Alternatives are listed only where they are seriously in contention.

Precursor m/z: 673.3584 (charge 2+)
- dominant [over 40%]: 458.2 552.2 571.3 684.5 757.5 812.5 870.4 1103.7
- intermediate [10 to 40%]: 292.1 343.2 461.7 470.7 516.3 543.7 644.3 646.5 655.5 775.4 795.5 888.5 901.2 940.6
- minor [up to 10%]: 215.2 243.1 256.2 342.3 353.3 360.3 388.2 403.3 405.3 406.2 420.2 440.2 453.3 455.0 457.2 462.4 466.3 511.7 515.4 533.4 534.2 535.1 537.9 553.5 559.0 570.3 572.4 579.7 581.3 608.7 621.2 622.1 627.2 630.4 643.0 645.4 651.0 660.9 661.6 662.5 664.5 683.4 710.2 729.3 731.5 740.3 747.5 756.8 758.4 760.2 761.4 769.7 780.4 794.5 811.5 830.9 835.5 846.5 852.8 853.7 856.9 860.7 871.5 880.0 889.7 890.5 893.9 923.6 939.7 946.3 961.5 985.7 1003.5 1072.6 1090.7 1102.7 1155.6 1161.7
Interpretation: EIYQQLIDSTK(+8.01)
How sure: 99%
Not ruled out: none in contention
Mods: a heavy SILAC label on K11 | Elemental formula: C53[13C]6H96N12[15N]2O21 | Explained intensity: 67% | Backbone bonds with an ion: 8 of 10 | Precursor neutral mass: 1344.702 Da | Stretches of unproven order: E1-I2, T10-K11
Assignments: 215.2 = a2; 243.1 = b2; 256.2 = y2; 343.2 = y3; 388.2 = b3-H2O; 406.2 = b3; 440.2 = y4-H2O; 458.2 = y4; 470.7 = y8²⁺; 516.3 = b4-H2O; 534.2 = b4; 552.2 = y9²⁺; 571.3 = y5; 572.4 = y5 M+1; 644.3 = b5-H2O; 662.5 = b5; 684.5 = y6; 757.5 = b6-H2O; 775.4 = b6; 794.5 = y7-H2O; 795.5 = y7-NH3; 812.5 = y7; 870.4 = b7-H2O; 888.5 = b7; 940.6 = y8; 1003.5 = b8; 1072.6 = b9-H2O; 1103.7 = y9

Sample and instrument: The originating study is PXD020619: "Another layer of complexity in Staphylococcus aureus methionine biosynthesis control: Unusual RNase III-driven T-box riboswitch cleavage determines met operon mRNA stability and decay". Origin (species): Staphylococcus aureus subsp. aureus str. Newman. Digestion protease: trypsin. These are CID spectra. The fragment scans are low resolution (about ±0.5 m/z).